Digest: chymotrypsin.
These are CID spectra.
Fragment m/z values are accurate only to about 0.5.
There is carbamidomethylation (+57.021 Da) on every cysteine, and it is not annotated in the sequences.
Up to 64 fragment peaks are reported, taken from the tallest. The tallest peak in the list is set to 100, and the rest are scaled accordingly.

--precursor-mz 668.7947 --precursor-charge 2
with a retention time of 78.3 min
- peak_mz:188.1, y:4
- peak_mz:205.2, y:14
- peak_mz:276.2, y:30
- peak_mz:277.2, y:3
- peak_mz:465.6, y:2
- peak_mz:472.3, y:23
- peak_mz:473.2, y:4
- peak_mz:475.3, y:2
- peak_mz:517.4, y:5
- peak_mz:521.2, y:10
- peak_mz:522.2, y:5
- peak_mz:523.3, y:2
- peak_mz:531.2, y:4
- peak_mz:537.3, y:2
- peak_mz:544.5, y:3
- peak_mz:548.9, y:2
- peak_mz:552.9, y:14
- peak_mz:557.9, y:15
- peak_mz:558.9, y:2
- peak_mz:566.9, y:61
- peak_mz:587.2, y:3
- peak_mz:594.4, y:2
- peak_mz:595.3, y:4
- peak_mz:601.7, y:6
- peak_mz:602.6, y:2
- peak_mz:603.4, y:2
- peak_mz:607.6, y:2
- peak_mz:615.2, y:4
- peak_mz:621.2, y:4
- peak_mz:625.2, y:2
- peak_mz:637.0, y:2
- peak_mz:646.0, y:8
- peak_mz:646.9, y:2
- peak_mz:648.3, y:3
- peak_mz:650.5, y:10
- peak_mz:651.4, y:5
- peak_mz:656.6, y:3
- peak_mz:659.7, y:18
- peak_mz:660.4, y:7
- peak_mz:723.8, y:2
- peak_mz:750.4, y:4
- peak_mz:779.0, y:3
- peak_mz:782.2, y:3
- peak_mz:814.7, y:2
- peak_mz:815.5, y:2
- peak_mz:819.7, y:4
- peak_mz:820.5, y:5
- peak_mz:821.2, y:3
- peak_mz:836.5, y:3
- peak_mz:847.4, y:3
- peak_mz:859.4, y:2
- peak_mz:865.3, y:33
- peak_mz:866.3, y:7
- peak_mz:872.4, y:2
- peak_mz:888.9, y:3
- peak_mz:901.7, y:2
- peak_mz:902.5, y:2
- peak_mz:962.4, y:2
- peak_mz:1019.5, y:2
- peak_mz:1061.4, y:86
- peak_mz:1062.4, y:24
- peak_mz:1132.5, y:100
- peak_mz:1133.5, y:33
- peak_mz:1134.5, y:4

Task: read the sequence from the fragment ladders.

The 2+ precursor ion, m/z 668.7947, has neutral mass 1335.575 Da.

Here is the y series, read from the C-terminus and starting from water plus a proton (19.018):
y1 205.2: +186.2 = W
y2 276.2: +71.0 = A
y4 472.3: +196.1 = a gap that fits P + V (order open)
y5 587.2: +114.9 = D
y7 872.4: +285.2 = a gap that fits E + R, or V + W (order open)
y8 1019.5: +147.1 = F
Spacing between the final y ion and MH+: 317.1 = a gap that fits M + W (order open)

b ladder (N-terminus first), start = proton (1.007):
b? 621.2: +620.2 = residues not identified by this step
b? 750.4: +129.2 = E
b? 865.3: +114.9 = D
b? 962.4: +97.1 = P
b? 1061.4: +99.0 = V
b? 1132.5: +71.1 = A
The last b ion falls 186.1 short of MH+ minus water, which corresponds to W

Between the cleavages of b 621.2 and y 872.4, by the precursor mass: 156.0 = R

That gives <317.1>FREDPVAW; these steps do not settle the rest.

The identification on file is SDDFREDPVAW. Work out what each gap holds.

SDD weighs 317.086, for the gap of 317.1.
Its calculated mass is 1335.573 Da, and the precursor gives 1335.575.

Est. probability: 99%
Ions assigned: 1132.5 b10 | 1061.4 b9 | 566.9 b10(2+) | 865.3 b7 | 1133.5 b10+i | 276.2 y2 | 1062.4 b9+i | 472.3 y4 | 659.7 prec-H2O(2+) | 557.9 b10-H2O(2+) | 205.2 y1 | 866.3 b7+i | 621.2 b5 | 188.1 y1-NH3 | 750.4 b6 | 473.2 y4+i | 847.4 b7-H2O | 587.2 y5 | 1019.5 y8 | 872.4 y7 | 962.4 b8